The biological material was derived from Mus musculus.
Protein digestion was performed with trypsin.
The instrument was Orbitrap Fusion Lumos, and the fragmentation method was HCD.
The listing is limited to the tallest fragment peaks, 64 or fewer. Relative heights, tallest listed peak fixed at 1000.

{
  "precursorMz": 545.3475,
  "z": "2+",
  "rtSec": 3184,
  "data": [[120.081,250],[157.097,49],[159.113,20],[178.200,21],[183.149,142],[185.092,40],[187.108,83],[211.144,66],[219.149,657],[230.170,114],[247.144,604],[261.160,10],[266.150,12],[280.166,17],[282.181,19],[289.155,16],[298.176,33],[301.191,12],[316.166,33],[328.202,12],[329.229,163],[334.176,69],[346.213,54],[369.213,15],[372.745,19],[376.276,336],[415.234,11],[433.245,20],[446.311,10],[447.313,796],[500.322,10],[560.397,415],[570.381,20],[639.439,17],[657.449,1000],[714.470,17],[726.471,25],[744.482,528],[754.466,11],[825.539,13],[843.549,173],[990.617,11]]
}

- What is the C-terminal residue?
  K, lysine.

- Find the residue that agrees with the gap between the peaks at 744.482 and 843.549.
  The step is 99.067; valine (V) has residue mass 99.068 and matches it.

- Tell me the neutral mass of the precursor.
  1088.680 Da, calculated as (m/z − 1.00728) × 2.

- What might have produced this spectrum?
  VFVSPLAK(tmt) - very high

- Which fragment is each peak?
  657.449: y4, 447.313: y2, 219.149: a2, 247.144: b2, 744.482: y5, 560.397: y3, 376.276: y1, 120.081: immonium F, 843.549: y6, 329.229: y4 2+, 183.149: int. PL-CO, 230.170: whole tag, 187.108: int. VS, 334.176: int. FVS, 211.144: int. PL, 346.213: b3, 157.097: int. SP-CO, 185.092: int. SP, 298.176: int. SPL, 316.166: int. FVS-H2O, 726.471: y5-H2O, 433.245: b4, 159.113: int. VS-CO, 282.181: int. PLA, 372.745: y5 2+, 639.439: y4-H2O, 280.166: int. SPL-H2O, 369.213: int. SPLA, 825.539: y6-H2O, 328.202: b3-H2O, 415.234: b4-H2O, 990.617: y7

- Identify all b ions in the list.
  b2, b3 and b4.

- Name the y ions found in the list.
  y1, y2, y3, y4, y5, y6 and y7.